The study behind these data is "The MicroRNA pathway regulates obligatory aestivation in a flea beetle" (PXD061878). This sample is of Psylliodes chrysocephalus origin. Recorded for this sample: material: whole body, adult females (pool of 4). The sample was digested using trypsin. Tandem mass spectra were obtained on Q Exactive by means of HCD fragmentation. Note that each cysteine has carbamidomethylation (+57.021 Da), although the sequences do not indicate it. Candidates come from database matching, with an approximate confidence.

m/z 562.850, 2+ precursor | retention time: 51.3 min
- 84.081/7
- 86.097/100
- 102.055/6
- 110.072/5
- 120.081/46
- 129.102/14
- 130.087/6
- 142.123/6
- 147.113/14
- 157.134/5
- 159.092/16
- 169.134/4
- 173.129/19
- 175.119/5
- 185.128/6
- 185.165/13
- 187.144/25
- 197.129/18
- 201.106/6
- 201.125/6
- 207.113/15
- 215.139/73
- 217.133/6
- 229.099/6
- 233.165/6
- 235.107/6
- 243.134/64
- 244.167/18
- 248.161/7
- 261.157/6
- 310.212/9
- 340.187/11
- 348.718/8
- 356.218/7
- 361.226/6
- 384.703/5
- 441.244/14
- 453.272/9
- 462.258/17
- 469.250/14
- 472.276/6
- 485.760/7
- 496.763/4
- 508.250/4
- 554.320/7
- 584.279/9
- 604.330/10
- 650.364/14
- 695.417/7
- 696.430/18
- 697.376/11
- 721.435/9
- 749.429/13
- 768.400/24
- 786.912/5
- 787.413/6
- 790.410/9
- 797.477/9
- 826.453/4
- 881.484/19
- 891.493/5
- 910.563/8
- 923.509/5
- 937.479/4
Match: LTLTPEIIPK 99%
Modifications: none | Calculated monoisotopic mass: 1123.6853 Da | Explained intensity: 42% | Protein: Tubulin polymerization-promoting protein homolog (PSYICH_LOCUS12262, A0A9P0D5M3) | Location: 49-58
Peak annotations:
* 84.081 = Imm-K-NH3
* 86.097 = Imm-L/I
* 102.055 = Imm-E
* 129.102 = y1-H2O
* 130.087 = y1-NH3
* 147.113 = y1
* 187.144 = a2
* 197.129 = b2-H2O
* 215.139 = b2
* 244.167 = y2
* 310.212 = b3-H2O
* 340.187 = PEI internal
* 348.718 = y6(2+)
* 356.218 = EII internal
* 453.272 = PEII internal
* 696.430 = y6
* 797.477 = y7
* 910.563 = y8